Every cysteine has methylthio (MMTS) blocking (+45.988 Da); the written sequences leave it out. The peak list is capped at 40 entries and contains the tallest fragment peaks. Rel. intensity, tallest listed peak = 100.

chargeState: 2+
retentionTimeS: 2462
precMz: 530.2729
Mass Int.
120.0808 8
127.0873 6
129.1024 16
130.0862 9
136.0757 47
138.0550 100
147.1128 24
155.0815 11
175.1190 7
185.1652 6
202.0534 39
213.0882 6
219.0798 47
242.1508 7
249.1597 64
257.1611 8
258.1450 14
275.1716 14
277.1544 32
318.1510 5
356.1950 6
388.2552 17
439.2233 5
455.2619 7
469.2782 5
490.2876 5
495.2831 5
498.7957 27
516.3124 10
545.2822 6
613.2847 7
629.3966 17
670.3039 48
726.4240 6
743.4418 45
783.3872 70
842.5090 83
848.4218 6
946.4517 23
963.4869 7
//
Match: IYIGSSYEK (near certain)
Mods: none
Calculated mass: 1058.5284 Da
Error: +2.7 ppm
Explained intensity: 41%
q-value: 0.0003
From protein: Carboxypeptidase B2 (Cpb2, Q9EQV9)
Location: 146-154
Neutral mass: 1058.531 Da
Peaks accounted for: 147.1128 [y1+] | 439.2233 [y3+] | 613.2847 [y5+] | 670.3039 [y6+] | 783.3872 [y7+] | 946.4517 [y8+] | 277.1544 [b2+] | 129.1024 [y1-H2O+] | 130.0862 [y1-NH3+] | 258.1450 [y2-H2O+] | 249.1597 [a2+] | 136.0757 [imm. Y]
Looks chimeric with: AM(ox)VNLQIQK/2 at m/z 530.80, with 219.0798 [b2+] | 275.1716 [y2+] | 318.1510 [b3+] | 388.2552 [y3+] | 516.3124 [y4+] | 629.3966 [y5+] | 743.4418 [y6+] | 842.5090 [y7+]

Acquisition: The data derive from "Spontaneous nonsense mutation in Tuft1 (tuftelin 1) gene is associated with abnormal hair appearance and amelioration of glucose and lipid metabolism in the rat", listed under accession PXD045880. Sample species: Rattus norvegicus. Sample details: strain: BXH6 recombinant inbred; material: liver; genotype: wild type. Proteins were proteolysed with trypsin. Instrument: Orbitrap Exploris 480 (fragmentation by HCD).